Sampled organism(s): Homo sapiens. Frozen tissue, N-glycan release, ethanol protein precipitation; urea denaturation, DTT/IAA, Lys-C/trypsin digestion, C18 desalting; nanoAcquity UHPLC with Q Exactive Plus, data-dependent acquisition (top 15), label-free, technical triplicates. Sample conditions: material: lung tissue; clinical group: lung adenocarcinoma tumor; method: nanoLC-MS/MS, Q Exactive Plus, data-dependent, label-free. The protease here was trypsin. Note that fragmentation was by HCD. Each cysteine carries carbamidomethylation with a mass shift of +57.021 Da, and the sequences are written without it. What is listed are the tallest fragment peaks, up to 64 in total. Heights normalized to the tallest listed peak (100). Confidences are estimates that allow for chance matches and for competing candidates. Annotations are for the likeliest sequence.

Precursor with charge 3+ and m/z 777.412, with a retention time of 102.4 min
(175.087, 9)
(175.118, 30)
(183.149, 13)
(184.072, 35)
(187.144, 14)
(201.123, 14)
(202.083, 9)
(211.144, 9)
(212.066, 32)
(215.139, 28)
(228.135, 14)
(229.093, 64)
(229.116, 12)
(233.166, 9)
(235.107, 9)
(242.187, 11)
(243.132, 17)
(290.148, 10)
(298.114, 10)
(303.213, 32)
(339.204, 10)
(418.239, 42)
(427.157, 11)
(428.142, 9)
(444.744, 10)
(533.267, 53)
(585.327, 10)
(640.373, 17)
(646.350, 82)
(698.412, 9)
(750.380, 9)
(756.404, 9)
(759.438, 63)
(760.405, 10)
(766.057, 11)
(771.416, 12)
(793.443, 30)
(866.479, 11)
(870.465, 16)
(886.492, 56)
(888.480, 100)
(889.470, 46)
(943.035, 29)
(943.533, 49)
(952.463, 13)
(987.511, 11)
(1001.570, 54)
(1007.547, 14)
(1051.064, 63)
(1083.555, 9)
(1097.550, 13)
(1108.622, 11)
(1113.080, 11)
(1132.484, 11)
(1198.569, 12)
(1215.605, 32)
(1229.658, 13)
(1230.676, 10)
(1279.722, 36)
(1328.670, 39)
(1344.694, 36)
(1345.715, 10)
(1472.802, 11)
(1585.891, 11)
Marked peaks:
303.213,y2+
418.239,y3+
533.267,y4+
646.350,y5+
759.438,y6+
888.480,y7+
444.744,y7++
1001.570,y8+
1229.658,y10+
1344.694,y11+
1472.802,y12+
1585.891,y13+
793.443,y13++
886.492,y15++
943.035,y16++
1007.547,y17++
1051.064,y18++
229.093,b2+
1215.605,b11+
1328.670,b12+
870.465,y7-H2O+
212.066,b2-NH3+
298.114,b3-H2O+
427.157,b4-H2O+
428.142,b4-NH3+
1198.569,b11-NH3+
1083.555,b19-NH3++
771.416,p-NH3+++
184.072,internal NS-H2O
201.123,internal LS
202.083,internal NS
215.139,internal EL-CO
242.187,internal LK
243.132,internal EL
943.533,y16++ 13C
Call: NNSELSVLKDDILEILDDRK picked at isotope +1 90%
Calculated mass: 2328.2173 Da
Intensity explained: 74%
Backbone bonds with an ion: 16 of 19
Protein: Epidermal growth factor receptor kinase substrate 8 (EPS8, Q12929)
Location: 546-565
Observed mass: 2329.214 Da (M+1 peak)
Residues whose order the peaks leave open: S6-V7, R19-K20